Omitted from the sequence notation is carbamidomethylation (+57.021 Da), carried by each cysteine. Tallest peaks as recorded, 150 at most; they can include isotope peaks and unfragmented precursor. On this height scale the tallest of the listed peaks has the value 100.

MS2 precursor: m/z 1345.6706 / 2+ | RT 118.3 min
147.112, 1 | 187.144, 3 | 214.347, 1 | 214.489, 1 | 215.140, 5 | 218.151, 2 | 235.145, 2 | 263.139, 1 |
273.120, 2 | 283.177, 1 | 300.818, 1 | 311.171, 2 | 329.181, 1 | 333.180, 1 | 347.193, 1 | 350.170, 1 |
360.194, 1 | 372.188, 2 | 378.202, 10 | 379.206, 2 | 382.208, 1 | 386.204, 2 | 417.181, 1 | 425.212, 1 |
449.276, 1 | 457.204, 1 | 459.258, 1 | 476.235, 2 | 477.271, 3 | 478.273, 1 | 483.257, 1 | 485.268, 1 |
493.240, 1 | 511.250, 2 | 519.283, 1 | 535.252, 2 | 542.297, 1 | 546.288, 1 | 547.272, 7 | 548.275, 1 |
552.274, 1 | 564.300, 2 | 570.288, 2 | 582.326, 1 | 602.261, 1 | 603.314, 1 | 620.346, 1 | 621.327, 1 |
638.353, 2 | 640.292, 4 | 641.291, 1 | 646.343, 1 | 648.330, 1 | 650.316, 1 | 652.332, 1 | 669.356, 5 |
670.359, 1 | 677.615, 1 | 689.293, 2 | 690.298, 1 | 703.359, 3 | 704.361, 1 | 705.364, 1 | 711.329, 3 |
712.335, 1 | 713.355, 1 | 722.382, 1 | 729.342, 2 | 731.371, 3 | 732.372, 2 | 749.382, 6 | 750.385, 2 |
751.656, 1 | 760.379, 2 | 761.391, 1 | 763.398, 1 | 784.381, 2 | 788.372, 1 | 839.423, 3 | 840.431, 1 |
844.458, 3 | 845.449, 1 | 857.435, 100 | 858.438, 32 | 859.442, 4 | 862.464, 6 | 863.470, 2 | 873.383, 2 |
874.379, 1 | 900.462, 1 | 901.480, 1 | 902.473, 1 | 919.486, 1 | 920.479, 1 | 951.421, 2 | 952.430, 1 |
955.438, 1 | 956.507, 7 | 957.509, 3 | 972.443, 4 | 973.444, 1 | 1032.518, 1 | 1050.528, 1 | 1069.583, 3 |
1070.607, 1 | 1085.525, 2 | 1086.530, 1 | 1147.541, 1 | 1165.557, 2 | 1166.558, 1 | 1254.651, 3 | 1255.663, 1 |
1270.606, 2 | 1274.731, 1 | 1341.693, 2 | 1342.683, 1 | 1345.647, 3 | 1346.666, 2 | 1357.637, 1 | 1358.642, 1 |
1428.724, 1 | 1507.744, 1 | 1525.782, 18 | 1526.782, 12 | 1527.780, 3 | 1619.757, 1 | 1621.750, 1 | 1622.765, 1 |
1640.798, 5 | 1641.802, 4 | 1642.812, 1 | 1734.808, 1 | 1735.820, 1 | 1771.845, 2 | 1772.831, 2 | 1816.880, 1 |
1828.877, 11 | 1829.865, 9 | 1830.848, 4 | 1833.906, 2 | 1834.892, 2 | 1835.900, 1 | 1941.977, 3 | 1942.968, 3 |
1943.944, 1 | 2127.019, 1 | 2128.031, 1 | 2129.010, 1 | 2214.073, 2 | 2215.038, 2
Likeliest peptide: TIYVSGQIGMDPSSGQLVPGGVAEEAK
Certainty: 99%
Modified residues: none
Formula: C116H188N30O41S
Calculated mass: 2689.3269 Da
Explained intensity: 80%
Bond coverage: 24 of 26
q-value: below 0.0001
Observed mass: 2689.327 Da
Order taken from the database: T1-I2, G15-Q16
Peaks accounted for: y1 = 147.112, a2 = 187.144, b2 = 215.140, y2 = 218.151, int YV-CO = 235.145, int YV = 263.139, int SGQ = 273.120, int VPGG = 311.171, y3-H2O = 329.181, y3 = 347.193, int YVS = 350.170, b3-H2O = 360.194, int VSGQ = 372.188, b3 = 378.202, b3 M+1 = 379.206, int PGGVA = 382.208, int SGQI = 386.204, int IGMD = 417.181, a4 = 449.276, int PSSGQ = 457.204, b4-H2O = 459.258, y4 = 476.235, b4 = 477.271, b4 M+1 = 478.273, int PGGVAE = 511.250, b5-H2O = 546.288, y5 = 547.272, y5 M+1 = 548.275, b5 = 564.300, int PSSGQL = 570.288, b6-H2O = 603.314, b6 = 621.327, y6 = 646.343, y7 = 703.359, y7 M+1 = 704.361, y7 M+2 = 705.364, b7-H2O = 731.371, b7-H2O M+1 = 732.372, b7 = 749.382, b7 M+1 = 750.385, y8 = 760.379, y16^2 = 763.398, y9-H2O = 839.423, y9-H2O M+1 = 840.431, b8-H2O = 844.458, b8-NH3 = 845.449, y9 = 857.435, y9 M+1 = 858.438, y9 M+2 = 859.442, b8 = 862.464, b8 M+1 = 863.470, b9-H2O = 901.480, b9-NH3 = 902.473, b9 = 919.486, y10 = 956.507, y10 M+1 = 957.509, b10-H2O = 1032.518, b10 = 1050.528, y11 = 1069.583, b11-H2O = 1147.541, b11 = 1165.557, b11 M+1 = 1166.558, y13 = 1254.651, y13 M+1 = 1255.663, y14 = 1341.693, y15 = 1428.724, y16 = 1525.782, y16 M+1 = 1526.782, y16 M+2 = 1527.780, b16 = 1621.750, b16 M+1 = 1622.765, y17 = 1640.798, y17 M+1 = 1641.802, y17 M+2 = 1642.812, b17 = 1734.808, b17 M+1 = 1735.820, y18 = 1771.845, b18-NH3 = 1816.880, y19 = 1828.877, y19 M+1 = 1829.865, b18 = 1833.906, y20 = 1941.977, y20 M+1 = 1942.968, y22 = 2127.019, y22 M+1 = 2128.031, y23 = 2214.073

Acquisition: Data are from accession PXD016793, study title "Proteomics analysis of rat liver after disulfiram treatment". organism=Rattus norvegicus. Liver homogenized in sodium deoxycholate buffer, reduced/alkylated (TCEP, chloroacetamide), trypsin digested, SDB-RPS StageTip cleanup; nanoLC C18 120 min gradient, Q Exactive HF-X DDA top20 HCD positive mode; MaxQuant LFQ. Sample conditions: strain: Sprague-Dawley; material: liver; treatment: none (standard diet alone); dose: 0 mg/kg body weight; medium: standard diet; time: 12 weeks. The protease used was trypsin. Fragment ions were generated by HCD.